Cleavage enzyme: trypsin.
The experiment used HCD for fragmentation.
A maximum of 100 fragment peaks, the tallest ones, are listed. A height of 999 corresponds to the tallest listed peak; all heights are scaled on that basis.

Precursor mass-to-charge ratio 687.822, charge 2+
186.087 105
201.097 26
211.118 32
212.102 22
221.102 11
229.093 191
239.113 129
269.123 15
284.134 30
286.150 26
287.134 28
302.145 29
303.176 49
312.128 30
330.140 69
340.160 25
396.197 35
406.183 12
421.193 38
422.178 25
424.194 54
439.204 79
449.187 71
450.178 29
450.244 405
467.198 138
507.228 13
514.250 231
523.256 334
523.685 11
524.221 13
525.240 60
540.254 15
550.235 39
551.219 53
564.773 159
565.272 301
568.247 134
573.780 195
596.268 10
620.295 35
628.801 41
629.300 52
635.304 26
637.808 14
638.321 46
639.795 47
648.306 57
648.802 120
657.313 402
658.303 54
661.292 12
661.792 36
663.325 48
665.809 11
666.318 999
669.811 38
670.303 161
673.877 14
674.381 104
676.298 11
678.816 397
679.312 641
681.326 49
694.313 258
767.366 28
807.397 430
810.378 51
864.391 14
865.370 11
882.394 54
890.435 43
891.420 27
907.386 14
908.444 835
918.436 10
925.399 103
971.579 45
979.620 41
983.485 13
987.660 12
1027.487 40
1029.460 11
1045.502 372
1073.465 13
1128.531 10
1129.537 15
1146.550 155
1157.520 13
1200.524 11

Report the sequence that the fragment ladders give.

Charge 2+ and m/z 687.822 put the neutral mass of the precursor at 1373.629 Da.

y ladder, starting at 19.018 for water plus a proton, read from the C-terminus:
y2 303.176: +284.158 = a gap that could be Q + R
y3 450.244: +147.068 = F
y4 565.272: +115.028 = D
y5 694.313: +129.041 = E
y6 807.397: +113.084 = L/I
y7 908.444: +101.047 = T
y8 1045.502: +137.058 = H
y9 1146.550: +101.048 = T
From the end of the y ladder to the whole peptide (MH+): 228.09 = a gap that could be M + P, or N + N

b ions: N-terminus first, starting mass one proton (1.007):
b2 229.093: +228.086 = a gap that could be M + P, or N + N
b3 330.140: +101.047 = T
b4 467.198: +137.058 = H
b5 568.247: +101.049 = T
b6 681.326: +113.079 = L/I
b7 810.378: +129.052 = E
b8 925.399: +115.021 = D
b10 1200.524: +275.125 = a gap that could be F + Q, or K + M(+15.99)
Remaining mass between the last b ion and MH+ - H2O: 156.10 = R

Joining the ladders at b 1200.524 and y 303.176: 128.06 = Q

Putting the steps together: [228.086]THTLEDFQR. This is not a full sequence. L = Leu or Ile.

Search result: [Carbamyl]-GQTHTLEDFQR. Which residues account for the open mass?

228.086 Da is [Carbamyl]-GQ, whose residues add up to 228.086.
Calculated mass 1373.632 Da; observed 1373.629 Da.

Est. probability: 99%
Fragment assignments: 303.176: y2, 450.244: y3, 565.272: y4, 694.313: y5, 807.397: y6, 908.444: y7, 1045.502: y8, 523.256: y8²⁺, 1146.550: y9, 573.780: y9²⁺, 637.808: y10²⁺, 229.093: b2, 330.140: b3, 467.198: b4, 568.247: b5, 681.326: b6, 810.378: b7, 925.399: b8, 1200.524: b10, 286.150: y2-NH3, 676.298: y5-H2O, 890.435: y7-H2O, 891.420: y7-NH3, 1027.487: y8-H2O, 514.250: y8-H2O²⁺, 1128.531: y9-H2O, 564.773: y9-H2O²⁺, 628.801: y10-H2O²⁺, 629.300: y10-NH3²⁺, 312.128: b3-H2O, 449.187: b4-H2O, 550.235: b5-H2O, 551.219: b5-NH3, 663.325: b6-H2O, 907.386: b8-H2O, 201.097: a2, 302.145: a3, 439.204: a4, 540.254: a5, 678.816: precursor-H2O²⁺, 679.312: precursor-NH3²⁺, 211.118: int(TH-CO), 221.102: int(TH-H2O), 239.113: int(TH), 340.160: int(THT), 1129.537: y9-H2O+i